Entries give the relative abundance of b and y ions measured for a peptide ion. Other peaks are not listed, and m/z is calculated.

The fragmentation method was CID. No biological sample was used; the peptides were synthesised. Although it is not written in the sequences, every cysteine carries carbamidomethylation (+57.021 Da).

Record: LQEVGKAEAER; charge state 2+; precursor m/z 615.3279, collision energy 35
175.119   2.00 y1
242.150   32.01 b2
304.162   3.00 y2
352.190   2.00 y6++
371.193   33.01 b3
375.199   17.00 y3
380.701   4.00 y7++
428.232   2.00 b8++
430.235   8.00 y8++
470.261   12.00 b4
494.757   29.00 y9++
504.241   13.00 y4
527.282   5.00 b5
528.272   6.00 b10++
558.786   30.00 y10++
575.278   46.00 y5
655.377   4.00 b6
703.373   16.00 y6
726.414   8.00 b7
760.395   100.00 y7
855.457   10.00 b8
859.463   56.98 y8
926.494   3.00 b9
988.506   79.00 y9
1055.537   9.00 b10
1116.564   3.00 y10

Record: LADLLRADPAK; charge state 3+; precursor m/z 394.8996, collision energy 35
185.128   10.00 b2
300.155   3.00 b3
315.203   22.00 y3
341.716   1.00 b6++
385.730   3.00 y7++
434.748   9.00 b8++
442.272   4.00 y8++
499.785   100.00 y9++
526.324   1.00 b5
535.304   60.01 y10++

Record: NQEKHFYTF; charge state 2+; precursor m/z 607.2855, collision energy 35
243.109   26.00 b2
267.134   46.00 y2
372.151   10.00 b3
392.690   4.00 b6++
421.713   2.00 y6++
430.197   10.00 y3
474.222   22.00 b7++
486.235   2.00 y7++
500.246   7.00 b4
524.746   100.00 b8++
550.264   8.00 y8++
577.266   8.00 y4
637.305   2.00 b5
714.325   10.00 y5
784.374   34.01 b6
842.420   21.00 y6
947.437   54.00 b7
971.462   24.00 y7
1048.485   2.00 b8

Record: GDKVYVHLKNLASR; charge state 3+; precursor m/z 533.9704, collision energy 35
173.056   1.16 b2
175.119   2.33 y1
200.613   1.16 b4++
262.151   2.33 y2
301.151   4.65 b3
331.679   2.33 b6++
333.188   6.98 y3
344.709   4.65 y6++
400.219   27.91 b4
401.251   19.78 y7++
446.272   10.47 y4
456.751   12.79 b8++
469.780   19.78 y8++
519.314   36.06 y9++
520.798   26.75 b9++
560.315   29.07 y5
563.282   4.65 b5
577.819   2.33 b10++
600.846   100.00 y10++
634.362   4.65 b11++
650.380   97.67 y11++
662.351   8.14 b6
669.880   4.65 b12++
688.410   15.12 y6
713.396   3.49 b13++
714.428   16.28 y12++
771.941   3.49 y13++
799.410   5.81 b7
801.494   8.14 y7
912.494   4.65 b8
938.553   2.33 y8

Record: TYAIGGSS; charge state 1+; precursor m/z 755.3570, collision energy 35
265.118   25.27 b2
307.125   2.11 y4
336.155   67.38 b3
420.209   97.90 y5
449.239   61.04 b4
491.246   85.25 y6
506.261   38.94 b5
563.282   35.79 b6
650.314   100.00 b7

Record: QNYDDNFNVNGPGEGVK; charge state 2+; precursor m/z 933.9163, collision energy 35
303.203   8.00 y3
406.172   3.00 b3
432.245   3.00 y4
489.267   2.00 y5
521.199   3.00 b4
586.320   24.00 y6
636.226   6.00 b5
643.341   62.99 y7
731.334   3.00 y14++
750.269   3.00 b6
757.384   100.00 y8
812.866   6.00 y15++
856.452   34.01 y9
869.887   3.00 y16++
897.337   5.00 b7
970.495   62.99 y10
1011.380   5.00 b8
1110.449   10.00 b9
1117.564   25.00 y11
1224.492   9.00 b10
1231.607   32.01 y12
1281.513   4.00 b11
1346.634   15.00 y13
1461.661   14.00 y14
1564.630   4.00 b14
1624.724   8.00 y15
1720.720   3.00 b16

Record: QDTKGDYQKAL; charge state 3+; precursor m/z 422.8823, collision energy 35
132.102   16.66 y1
203.139   16.66 y2
230.150   16.66 y4++
311.682   50.00 y5++
331.234   50.00 y3
345.140   33.33 b3
397.706   16.66 y7++
404.677   83.35 b7++
459.293   66.65 y4
461.753   33.33 y8++
512.277   100.00 y9++
532.754   16.66 b9++
568.273   50.00 b10++
569.791   33.33 y10++
622.356   33.33 y5

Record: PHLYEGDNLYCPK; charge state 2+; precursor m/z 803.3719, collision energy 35
235.119   12.00 b2
244.166   6.00 y2
348.203   8.00 b3
349.169   1.00 b6++
397.697   2.00 y6++
404.196   11.00 y3
455.210   1.00 y7++
463.704   7.00 b8++
483.721   4.00 y8++
511.266   6.00 b4
520.246   7.00 b9++
548.242   3.00 y9++
567.260   11.00 y4
601.777   8.00 b10++
629.774   4.00 y10++
640.309   14.00 b5
680.344   10.00 y5
681.793   11.00 b11++
686.316   9.00 y11++
697.330   8.00 b6
730.319   7.00 b12++
754.846   36.01 y12++
794.387   100.00 y6
812.357   5.00 b7
909.413   3.00 y7
926.400   6.00 b8
966.435   30.00 y8
1039.484   7.00 b9
1095.478   24.00 y9
1202.548   17.00 b10
1258.541   33.01 y10
1362.578   14.00 b11
1371.625   41.99 y11
1459.631   5.00 b12

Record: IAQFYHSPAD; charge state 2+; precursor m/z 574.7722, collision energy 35
185.128   14.00 b2
205.082   2.00 y2
302.135   17.00 y3
313.187   31.01 b3
345.148   2.00 y6++
380.692   2.00 b6++
389.167   27.00 y4
418.682   3.00 y7++
424.208   4.00 b7++
460.255   22.00 b4
472.735   28.00 b8++
482.712   100.00 y8++
508.253   96.00 b9++
518.230   49.00 y9++
526.226   24.00 y5
623.319   11.00 b5
689.289   52.00 y6
760.378   29.00 b6
836.357   95.02 y7
847.410   32.01 b7
944.462   3.00 b8
964.416   52.98 y8
1015.500   22.00 b9
1035.453   18.01 y9

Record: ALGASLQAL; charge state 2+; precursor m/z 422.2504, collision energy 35
132.102   28.00 y1
185.128   21.00 b2
203.139   54.98 y2
242.150   7.00 b3
313.187   45.00 b4
331.198   45.00 y3
400.219   54.00 b5
444.282   18.99 y4
513.303   48.00 b6
531.314   47.00 y5
602.351   3.00 y6
641.362   100.00 b7
659.372   18.99 y7
712.399   99.02 b8

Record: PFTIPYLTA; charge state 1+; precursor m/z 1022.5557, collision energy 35
346.176   2.00 b3
459.260   8.00 b4
467.250   1.00 y4
564.303   100.00 y5
677.387   4.00 y6
719.376   13.00 b6
832.460   28.00 b7
925.503   1.00 y8
933.508   18.99 b8

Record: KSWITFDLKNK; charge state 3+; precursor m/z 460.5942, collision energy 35
201.610   5.06 b3++
216.134   2.53 b2
251.671   48.10 y4++
258.152   1.27 b4++
261.156   8.86 y2
309.184   11.40 y5++
382.211   17.72 b6++
389.251   22.79 y3
402.214   16.46 b3
433.243   68.36 y7++
439.724   11.40 b7++
489.785   43.04 y8++
496.266   3.80 b8++
502.335   13.93 y4
515.298   11.40 b4
560.313   5.06 b9++
582.824   26.59 y9++
616.345   12.66 b5
617.362   54.44 y5
626.340   100.00 y10++
763.414   3.80 b6
764.430   13.93 y6
865.478   12.66 y7
878.441   13.93 b7
978.562   5.06 y8
991.525   1.27 b8

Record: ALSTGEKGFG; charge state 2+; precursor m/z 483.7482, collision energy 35
185.128   28.56 b2
223.108   3.17 y2
272.160   9.52 b3
373.208   12.70 b4
391.688   20.63 y8++
408.224   3.17 y4
430.230   4.76 b5
446.232   19.04 b9++
448.230   4.76 y9++
537.267   7.93 y5
559.272   1.59 b6
594.288   31.74 y6
687.367   3.17 b7
695.336   20.63 y7
744.389   6.35 b8
782.368   100.00 y8

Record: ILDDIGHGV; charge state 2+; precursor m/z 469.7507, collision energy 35
227.175   29.00 b2
312.167   2.00 y3
342.202   7.00 b3
369.188   13.00 y4
411.211   2.00 b8++
413.209   2.00 y8++
457.229   8.00 b4
482.272   8.00 y5
570.313   6.00 b5
597.299   9.00 y6
712.326   100.00 y7
764.394   1.00 b7
825.410   9.00 y8